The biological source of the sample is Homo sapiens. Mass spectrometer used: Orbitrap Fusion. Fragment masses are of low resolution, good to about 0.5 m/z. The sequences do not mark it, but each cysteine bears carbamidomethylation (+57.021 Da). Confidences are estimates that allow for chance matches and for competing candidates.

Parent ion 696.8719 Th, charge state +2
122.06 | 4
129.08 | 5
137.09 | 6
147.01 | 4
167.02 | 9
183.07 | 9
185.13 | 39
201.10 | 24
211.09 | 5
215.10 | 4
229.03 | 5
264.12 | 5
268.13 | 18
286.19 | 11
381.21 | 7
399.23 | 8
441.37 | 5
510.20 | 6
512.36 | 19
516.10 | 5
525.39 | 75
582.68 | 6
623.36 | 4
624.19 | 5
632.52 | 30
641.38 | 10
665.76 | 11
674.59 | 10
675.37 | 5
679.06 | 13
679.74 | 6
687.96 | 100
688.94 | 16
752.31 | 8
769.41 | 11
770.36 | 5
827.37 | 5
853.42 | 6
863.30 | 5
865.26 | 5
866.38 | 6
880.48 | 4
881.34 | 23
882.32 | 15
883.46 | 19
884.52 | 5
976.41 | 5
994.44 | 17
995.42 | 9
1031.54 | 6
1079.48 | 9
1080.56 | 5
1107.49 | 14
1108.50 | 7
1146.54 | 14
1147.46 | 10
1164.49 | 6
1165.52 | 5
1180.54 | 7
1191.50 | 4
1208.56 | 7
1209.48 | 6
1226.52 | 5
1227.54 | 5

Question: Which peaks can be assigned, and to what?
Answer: 185.13 y1, 286.19 y2, 399.23 y3, 512.36 y4, 641.38 y5, 769.41 y6, 883.46 y7, 525.39 y8++, 632.52 y10++, 229.03 b2, 510.20 b4, 624.19 b5, 752.31 b6, 881.34 b7, 994.44 b8, 1107.49 b9, 1208.56 b10, 167.02 y1-H2O, 268.13 y2-H2O, 381.21 y3-H2O, 623.36 y5-H2O, 866.38 y7-NH3, 1031.54 y8-H2O, 1146.54 y9-H2O, 211.09 b2-H2O, 863.30 b7-H2O, 976.41 b8-H2O, 1191.50 b10-NH3, 201.10 a2, 853.42 a7, 687.96 precursor-H2O++, 770.36 y6 isotope, 882.32 b7 isotope, 884.52 y7 isotope, 995.42 b8 isotope, 1108.50 b9 isotope, 1147.46 y9-H2O isotope, 1209.48 b10 isotope

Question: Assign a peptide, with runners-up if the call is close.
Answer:
- EVDR[+10.0083]NQELLTR[+10.0083], 0.99

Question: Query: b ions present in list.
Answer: b2, b4, b5, b6, b7, b8, b9 and b10.